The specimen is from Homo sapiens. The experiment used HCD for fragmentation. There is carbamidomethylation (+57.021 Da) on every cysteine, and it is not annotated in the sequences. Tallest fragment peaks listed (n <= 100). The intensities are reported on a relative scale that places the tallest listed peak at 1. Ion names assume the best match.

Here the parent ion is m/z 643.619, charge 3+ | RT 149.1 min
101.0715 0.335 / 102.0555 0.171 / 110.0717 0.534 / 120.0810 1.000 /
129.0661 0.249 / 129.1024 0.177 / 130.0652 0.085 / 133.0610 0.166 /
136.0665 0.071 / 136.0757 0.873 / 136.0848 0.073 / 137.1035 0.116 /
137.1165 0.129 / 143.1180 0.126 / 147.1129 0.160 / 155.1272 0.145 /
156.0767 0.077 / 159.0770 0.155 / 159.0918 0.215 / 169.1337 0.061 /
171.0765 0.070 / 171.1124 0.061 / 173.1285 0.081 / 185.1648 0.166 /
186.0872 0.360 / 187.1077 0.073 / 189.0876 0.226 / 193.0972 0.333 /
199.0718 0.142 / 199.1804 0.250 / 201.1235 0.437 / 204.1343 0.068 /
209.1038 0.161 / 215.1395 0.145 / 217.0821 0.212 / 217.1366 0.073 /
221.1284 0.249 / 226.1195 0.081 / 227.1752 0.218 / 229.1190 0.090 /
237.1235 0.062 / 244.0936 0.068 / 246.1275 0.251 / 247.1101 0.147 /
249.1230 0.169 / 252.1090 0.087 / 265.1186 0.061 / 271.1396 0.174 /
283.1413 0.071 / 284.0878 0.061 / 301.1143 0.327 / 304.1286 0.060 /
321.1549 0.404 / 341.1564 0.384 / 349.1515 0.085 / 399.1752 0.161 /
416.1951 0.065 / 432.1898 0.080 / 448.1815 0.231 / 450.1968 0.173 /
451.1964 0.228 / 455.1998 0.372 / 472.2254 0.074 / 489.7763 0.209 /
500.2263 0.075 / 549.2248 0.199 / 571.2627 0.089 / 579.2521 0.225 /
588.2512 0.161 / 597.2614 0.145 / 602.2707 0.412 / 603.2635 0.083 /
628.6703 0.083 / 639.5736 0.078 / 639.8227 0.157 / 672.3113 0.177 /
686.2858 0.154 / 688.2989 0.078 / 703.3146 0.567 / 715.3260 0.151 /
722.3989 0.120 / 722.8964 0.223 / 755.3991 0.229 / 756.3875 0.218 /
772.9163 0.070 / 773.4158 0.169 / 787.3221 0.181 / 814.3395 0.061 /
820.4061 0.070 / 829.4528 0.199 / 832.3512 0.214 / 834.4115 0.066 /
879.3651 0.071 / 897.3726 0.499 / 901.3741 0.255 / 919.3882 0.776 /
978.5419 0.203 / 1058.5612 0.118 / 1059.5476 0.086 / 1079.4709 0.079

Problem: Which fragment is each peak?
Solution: 133.0610 = y_1 | 341.1564 = y_3 | 455.1998 = y_4 | 602.2707 = y_5 | 703.3146 = y_6 | 832.3512 = y_7 | 919.3882 = y_8 | 129.0661 = b_2 | 186.0872 = b_3 | 349.1515 = b_4 | 450.1968 = b_5 | 597.2614 = b_6 | 897.3726 = b_9 | 686.2858 = y_6-17 | 814.3395 = y_7-18 | 901.3741 = y_8-18 | 451.1964 = y_8-18^2 | 432.1898 = b_5-18 | 579.2521 = b_6-18 | 879.3651 = b_9-18 | 1079.4709 = b_11-18 | 101.0715 = a_2 | 321.1549 = a_4 | 173.1285 = int(IS-28) | 189.0876 = int(SE-28) | 199.0718 = int(SE-18) | 201.1235 = int(IS) | 209.1038 = int(HA) | 217.0821 = int(SE) | 221.1284 = int(TF-28) | 229.1190 = int(DI) | 237.1235 = int(YT-28) | 244.0936 = int(QD) | 249.1230 = int(TF) | 252.1090 = int(NH) | 265.1186 = int(YT) | 301.1143 = int(GQD) | 399.1752 = int(FNH) | 448.1815 = int(FGQD) | 500.2263 = int(TFNH) | 102.0555 = imm E | 110.0717 = imm H | 120.0810 = imm F | 136.0757 = imm Y

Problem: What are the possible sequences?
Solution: {"GAGYTFGQDISETFNHAN": "99%"}

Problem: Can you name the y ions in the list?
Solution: y1, y3, y4, y5, y6, y7 and y8.